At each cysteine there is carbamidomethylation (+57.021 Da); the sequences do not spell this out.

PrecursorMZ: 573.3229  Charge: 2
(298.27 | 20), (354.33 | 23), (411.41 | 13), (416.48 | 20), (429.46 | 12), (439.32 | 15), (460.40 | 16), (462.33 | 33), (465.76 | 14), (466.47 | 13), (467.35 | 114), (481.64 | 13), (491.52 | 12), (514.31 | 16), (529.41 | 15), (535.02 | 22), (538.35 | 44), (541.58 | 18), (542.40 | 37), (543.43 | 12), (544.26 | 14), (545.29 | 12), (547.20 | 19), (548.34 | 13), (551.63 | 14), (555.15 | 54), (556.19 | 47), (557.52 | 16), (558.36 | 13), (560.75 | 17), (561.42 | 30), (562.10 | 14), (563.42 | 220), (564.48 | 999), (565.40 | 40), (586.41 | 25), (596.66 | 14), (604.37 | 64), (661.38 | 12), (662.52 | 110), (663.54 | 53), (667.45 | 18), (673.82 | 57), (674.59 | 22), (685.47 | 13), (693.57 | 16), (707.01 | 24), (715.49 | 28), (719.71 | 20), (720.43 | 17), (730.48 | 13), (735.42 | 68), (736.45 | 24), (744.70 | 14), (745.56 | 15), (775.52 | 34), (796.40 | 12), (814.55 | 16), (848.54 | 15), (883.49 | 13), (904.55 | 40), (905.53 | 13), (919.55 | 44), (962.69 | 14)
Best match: LLAIMGQSGAGK - strong
Modifications: none
Calculated mass: 1144.6274 Da
Error: +3.3 ppm
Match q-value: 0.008
Protein match: ABC transporter G family member 22 (CGI_10027693, K1RBZ3)
Neutral mass: 1144.631 Da
Assignments: 604.37: y7; 735.42: y8; 919.55: y10; 542.40: b5; 586.41: y7-H2O; 564.48: precursor-H2O++; 543.43: b5 iso1; 736.45: y8 iso1

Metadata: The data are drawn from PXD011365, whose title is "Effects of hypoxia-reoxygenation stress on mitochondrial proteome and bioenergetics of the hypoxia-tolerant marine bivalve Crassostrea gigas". The sample was sourced from Magallana gigas. The sample: material: gill mitochondria; extract: phosphoprotein-enriched mitochondrial proteins. Digest: trypsin. Low-resolution MS/MS; allow 0.5 m/z on fragment masses.